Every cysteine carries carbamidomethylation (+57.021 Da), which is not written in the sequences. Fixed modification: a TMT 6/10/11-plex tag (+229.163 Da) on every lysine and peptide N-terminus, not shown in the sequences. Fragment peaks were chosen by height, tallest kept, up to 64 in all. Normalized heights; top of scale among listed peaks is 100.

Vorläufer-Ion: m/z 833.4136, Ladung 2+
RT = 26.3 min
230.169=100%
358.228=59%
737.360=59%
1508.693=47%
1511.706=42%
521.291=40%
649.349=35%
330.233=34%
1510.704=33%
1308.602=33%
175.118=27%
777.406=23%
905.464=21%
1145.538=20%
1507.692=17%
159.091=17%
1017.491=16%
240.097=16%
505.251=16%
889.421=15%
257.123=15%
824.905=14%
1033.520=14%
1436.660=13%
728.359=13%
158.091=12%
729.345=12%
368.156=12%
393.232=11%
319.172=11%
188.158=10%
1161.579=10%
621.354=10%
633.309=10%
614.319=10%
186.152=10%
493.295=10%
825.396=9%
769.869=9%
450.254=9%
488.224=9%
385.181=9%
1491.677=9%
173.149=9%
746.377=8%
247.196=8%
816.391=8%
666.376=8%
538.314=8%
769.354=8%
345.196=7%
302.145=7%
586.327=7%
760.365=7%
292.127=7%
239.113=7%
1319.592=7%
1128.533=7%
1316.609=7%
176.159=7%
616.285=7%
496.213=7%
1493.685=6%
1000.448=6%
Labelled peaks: 175.12 (y1 +R), 319.17 (y3 +GS), 505.25 (y4 +W), 633.31 (y5 +Q), 889.42 (y7 +QQ), 1017.49 (y8 +Q), 1145.54 (y9 +Q), 1308.60 (y10 +Y), 358.23 (b1 +Q), 521.29 (b2 +Y), 649.35 (b3 +Q), 777.41 (b4 +Q), 905.46 (b5 +Q), 1033.52 (b6 +Q), 1161.58 (b7 +Q), 158.09 (y1-NH3), 302.15 (y3-NH3), 488.22 (y4-NH3), 616.29 (y5-NH3), 1000.45 (y8-NH3), 330.23 (a1), 493.30 (a2), 621.35 (a3), 824.91 (p-NH3++), 257.12 (QQ internal), 292.13 (YQ internal), 385.18 (QQQ internal), 159.09 (immonium W), 230.17 (intact tag)
Peptide call: QYQQQQQWGSR, 0.99
Modifications: only the fixed ones
Chemical formula: C69[13C]4H109N22[15N]O22
Bond coverage: 9 of 10
Order taken from the database: G9-S10

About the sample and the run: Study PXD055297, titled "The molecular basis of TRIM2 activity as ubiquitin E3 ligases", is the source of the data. Organisms in this study: Homo sapiens and Mus musculus. Experimental condition: method: TMT isobaric labelling, high pH reversed-phase fractionation, nanoLC-MS/MS DDA; fraction: fraction 7. The protease here was trypsin. Fragmentation = HCD.